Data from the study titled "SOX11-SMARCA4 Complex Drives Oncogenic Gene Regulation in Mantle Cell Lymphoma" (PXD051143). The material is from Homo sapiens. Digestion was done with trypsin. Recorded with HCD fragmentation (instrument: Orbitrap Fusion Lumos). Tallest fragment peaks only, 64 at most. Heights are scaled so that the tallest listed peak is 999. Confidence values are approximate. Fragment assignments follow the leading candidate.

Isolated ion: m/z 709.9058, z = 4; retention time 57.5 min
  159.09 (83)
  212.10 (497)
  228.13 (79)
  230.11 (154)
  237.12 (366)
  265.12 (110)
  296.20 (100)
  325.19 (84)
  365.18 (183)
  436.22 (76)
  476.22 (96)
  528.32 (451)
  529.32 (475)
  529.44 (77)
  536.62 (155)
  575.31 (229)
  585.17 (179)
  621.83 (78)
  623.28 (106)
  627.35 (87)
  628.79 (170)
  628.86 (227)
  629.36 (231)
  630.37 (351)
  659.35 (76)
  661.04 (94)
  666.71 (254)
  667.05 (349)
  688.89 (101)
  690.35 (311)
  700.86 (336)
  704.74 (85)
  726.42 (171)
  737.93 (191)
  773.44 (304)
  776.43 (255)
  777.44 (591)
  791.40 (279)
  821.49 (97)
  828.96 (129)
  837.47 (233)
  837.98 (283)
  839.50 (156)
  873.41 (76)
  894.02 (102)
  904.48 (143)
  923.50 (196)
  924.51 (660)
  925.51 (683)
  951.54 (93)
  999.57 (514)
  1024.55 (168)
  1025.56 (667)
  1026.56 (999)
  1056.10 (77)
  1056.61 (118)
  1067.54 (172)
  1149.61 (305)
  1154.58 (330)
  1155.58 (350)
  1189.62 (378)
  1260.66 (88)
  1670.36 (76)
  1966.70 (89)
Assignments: 1149.61 is y9; 575.31 is y9++; 737.93 is y12++ +VLL; 773.44 is y13++ +A; 837.47 is y14++ +Q; 894.02 is y15++ +I; 999.57 is y17++ +PN; 666.71 is y17+++; 1056.10 is y18++ +L; 627.35 is b7; 726.42 is b8 +V; 839.50 is b9 +L; 828.96 is y14-NH3++; 296.20 is b3-H2O; 821.49 is b9-H2O; 667.05 is y17+++ iso1; 837.98 is y14++ iso1; 1056.61 is y18++ iso1
Rank 1: VTIAQGGVLPNIQAVLLPKK[+58.0055]TESHHK [15%] / VTIAQGGVLPNIQAVLLPK[+58.0055]KTESHHK [15%]
These differ only in where the modification sits.
Measured neutral mass: 2835.594 Da